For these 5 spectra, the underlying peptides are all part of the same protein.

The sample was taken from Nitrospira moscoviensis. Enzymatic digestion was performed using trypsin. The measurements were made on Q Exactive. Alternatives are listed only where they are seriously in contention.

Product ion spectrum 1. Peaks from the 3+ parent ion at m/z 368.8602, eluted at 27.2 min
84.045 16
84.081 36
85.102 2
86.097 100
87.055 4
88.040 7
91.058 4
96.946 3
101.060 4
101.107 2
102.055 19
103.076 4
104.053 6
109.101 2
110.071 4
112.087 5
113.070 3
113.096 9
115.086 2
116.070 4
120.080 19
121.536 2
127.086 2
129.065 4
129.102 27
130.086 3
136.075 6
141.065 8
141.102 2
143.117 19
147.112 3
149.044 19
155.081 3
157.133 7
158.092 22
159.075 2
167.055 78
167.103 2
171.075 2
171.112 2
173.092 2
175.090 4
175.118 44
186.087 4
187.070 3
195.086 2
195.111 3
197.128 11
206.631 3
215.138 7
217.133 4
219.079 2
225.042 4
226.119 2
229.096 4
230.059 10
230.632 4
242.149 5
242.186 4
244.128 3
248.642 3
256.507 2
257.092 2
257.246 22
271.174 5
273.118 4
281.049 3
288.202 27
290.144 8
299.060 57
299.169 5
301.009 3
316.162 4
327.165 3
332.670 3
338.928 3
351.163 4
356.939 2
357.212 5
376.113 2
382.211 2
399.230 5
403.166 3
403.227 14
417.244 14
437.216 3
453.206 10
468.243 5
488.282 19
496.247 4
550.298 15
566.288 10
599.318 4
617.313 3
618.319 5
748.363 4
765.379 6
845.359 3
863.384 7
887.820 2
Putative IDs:
1. IKDMEAELR, 0.99
Fragment assignments:
84.045	imm. E-H2O
84.081	imm. K-NH3
86.097	imm. L/I
88.040	imm. D
101.107	imm. K
102.055	imm. E
104.053	imm. M
112.087	imm. R-NH3
158.092	y_1-NH3
175.118	y_1
242.186	b_2
271.174	y_2-NH3
288.202	y_2
357.212	b_3
376.113	DME internal
399.230	y_3-H2O
417.244	y_3
488.282	y_4
496.247	y_8++
599.318	y_5-H2O
748.363	y_6
863.384	y_7

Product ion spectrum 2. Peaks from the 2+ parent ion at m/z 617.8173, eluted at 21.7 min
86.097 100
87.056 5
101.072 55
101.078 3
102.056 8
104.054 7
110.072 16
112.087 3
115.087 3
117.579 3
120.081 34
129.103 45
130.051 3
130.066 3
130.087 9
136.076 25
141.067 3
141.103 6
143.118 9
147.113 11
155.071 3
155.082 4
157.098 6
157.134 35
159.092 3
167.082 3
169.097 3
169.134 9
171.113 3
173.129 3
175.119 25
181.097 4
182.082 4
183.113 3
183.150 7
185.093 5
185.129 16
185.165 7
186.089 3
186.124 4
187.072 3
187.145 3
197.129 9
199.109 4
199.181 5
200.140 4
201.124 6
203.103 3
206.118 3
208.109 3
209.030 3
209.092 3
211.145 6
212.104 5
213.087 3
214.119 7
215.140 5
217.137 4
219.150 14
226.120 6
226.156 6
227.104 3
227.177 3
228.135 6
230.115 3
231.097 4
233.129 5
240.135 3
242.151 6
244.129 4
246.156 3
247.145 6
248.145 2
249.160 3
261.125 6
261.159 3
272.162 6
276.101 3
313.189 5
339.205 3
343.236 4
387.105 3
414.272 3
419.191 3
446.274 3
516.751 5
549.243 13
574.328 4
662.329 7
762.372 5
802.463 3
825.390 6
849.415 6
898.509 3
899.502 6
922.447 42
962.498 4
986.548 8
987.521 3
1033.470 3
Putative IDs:
1. ALQPYLGGMER, 0.99
Fragment assignments:
86.097	imm. L/I
101.072	imm. Q
102.056	imm. E
104.054	imm. M
112.087	imm. R-NH3
136.076	imm. Y
157.134	a_2
175.119	y_1
185.129	b_2
228.135	LGG internal
313.189	b_3
339.205	LQP internal
516.751	y_9-H2O++
549.243	y_5
662.329	y_6
825.390	y_7
922.447	y_8
1033.470	y_9-NH3

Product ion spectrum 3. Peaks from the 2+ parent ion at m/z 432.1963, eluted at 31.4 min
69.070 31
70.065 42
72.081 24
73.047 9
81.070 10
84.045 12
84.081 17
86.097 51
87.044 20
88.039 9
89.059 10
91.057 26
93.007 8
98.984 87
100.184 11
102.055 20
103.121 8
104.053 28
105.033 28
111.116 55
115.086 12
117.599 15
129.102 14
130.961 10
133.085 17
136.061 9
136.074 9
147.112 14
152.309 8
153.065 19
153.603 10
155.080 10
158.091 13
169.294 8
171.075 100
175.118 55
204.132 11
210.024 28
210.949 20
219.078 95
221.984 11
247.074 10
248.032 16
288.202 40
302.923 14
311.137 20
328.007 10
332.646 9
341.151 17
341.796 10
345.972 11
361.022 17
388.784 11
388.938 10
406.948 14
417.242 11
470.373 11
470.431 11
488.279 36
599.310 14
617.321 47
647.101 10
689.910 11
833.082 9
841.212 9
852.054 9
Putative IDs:
1. DMEAELR, 0.99
Fragment assignments:
84.045	imm. E-H2O
86.097	imm. L/I
88.039	a_1
102.055	imm. E
104.053	imm. M
158.091	y_1-NH3
175.118	y_1
219.078	a_2
247.074	b_2
288.202	y_2
417.242	y_3
488.279	y_4
599.310	y_5-H2O
617.321	y_5

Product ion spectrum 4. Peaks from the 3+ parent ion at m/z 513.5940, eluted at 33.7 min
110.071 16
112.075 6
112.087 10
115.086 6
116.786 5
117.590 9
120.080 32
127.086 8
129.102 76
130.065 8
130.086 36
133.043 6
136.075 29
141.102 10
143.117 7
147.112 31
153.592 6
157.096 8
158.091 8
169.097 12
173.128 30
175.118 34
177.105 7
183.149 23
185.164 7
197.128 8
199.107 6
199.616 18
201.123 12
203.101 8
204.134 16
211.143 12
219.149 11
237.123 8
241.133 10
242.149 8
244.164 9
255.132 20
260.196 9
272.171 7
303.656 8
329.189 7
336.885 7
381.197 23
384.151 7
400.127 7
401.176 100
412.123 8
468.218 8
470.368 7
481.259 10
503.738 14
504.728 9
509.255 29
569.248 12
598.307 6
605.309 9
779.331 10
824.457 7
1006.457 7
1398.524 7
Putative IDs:
1. RSHQPAEEAMAALK, 0.99
Fragment assignments:
110.071	imm. H
112.087	imm. R-NH3
129.102	y_1-H2O
130.086	y_1-NH3
147.112	y_1
255.132	b_4++
260.196	y_2
303.656	b_5++
381.197	b_3
468.218	b_8++
481.259	a_4
503.738	b_9++
509.255	b_4
569.248	b_10++
1006.457	b_9

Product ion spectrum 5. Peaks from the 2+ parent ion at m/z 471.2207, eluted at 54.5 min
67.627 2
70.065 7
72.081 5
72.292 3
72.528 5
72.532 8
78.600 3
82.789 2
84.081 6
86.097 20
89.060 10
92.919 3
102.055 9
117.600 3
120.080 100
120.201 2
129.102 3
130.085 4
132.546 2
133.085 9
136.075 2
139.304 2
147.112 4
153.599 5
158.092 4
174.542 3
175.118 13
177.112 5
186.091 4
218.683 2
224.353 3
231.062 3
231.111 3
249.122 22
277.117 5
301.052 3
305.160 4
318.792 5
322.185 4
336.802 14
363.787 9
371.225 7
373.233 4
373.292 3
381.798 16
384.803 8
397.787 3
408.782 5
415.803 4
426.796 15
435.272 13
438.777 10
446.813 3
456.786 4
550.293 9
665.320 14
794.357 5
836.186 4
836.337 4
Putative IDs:
1. FEDDLFR, 0.99
Fragment assignments:
86.097	imm. L/I
102.055	imm. E
120.080	imm. F
158.092	y_1-NH3
175.118	y_1
231.062	DD internal
249.122	a_2
277.117	b_2
305.160	y_2-NH3
322.185	y_2
435.272	y_3
550.293	y_4
665.320	y_5
794.357	y_6

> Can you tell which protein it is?
Serine--tRNA ligase (serS, A0A0K2GAW0).

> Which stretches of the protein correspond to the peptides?
RSHQPAEEAMAALK (63-76), IKDMEAELR (82-90), DMEAELR (84-90), FEDDLFR (213-219), ALQPYLGGMER (414-424).

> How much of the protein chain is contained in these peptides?
The coverage comes to 41 of 428 residues, or 10%.